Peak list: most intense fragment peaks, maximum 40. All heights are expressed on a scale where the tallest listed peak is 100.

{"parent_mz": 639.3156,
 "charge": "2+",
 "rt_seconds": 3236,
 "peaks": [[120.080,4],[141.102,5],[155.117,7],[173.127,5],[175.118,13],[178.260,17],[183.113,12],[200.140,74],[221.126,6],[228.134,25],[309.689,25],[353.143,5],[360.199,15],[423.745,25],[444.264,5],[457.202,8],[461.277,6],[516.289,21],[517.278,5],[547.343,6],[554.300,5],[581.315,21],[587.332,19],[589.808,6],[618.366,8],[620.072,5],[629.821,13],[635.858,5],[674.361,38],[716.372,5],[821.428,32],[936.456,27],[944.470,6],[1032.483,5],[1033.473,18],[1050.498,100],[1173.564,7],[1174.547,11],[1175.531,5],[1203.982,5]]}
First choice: NINDFSAGVANR
Estimated confidence: near certain
Precursor error: +0.5 ppm
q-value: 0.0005
From protein: Glutamine synthetase (GLUL, P15104)
Residues: 308-319
Taxon: Homo sapiens
Measured neutral mass: 1276.617 Da
Marked peaks: y1 175.118 | y3 360.199 | y5 516.289 | y6 587.332 | y7 674.361 | y8 821.428 | y9 936.456 | y10 1050.498 | b2 228.134 | b4 457.202 | y10-18 1032.483 | y10-17 1033.473 | a2 200.140 | immonium F 120.080

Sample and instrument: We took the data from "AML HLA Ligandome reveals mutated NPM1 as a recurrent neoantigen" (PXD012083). The analysed material came from Homo sapiens. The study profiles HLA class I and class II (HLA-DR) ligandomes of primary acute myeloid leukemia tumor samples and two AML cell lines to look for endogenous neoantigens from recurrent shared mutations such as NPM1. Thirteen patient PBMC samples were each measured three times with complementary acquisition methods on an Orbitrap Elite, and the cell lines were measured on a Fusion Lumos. Sample conditions: clinical group: acute myeloid leukemia; extract: HLA-bound peptides (immunoprecipitation). Enzyme: none (no digestion step). The experiment used HCD for fragmentation.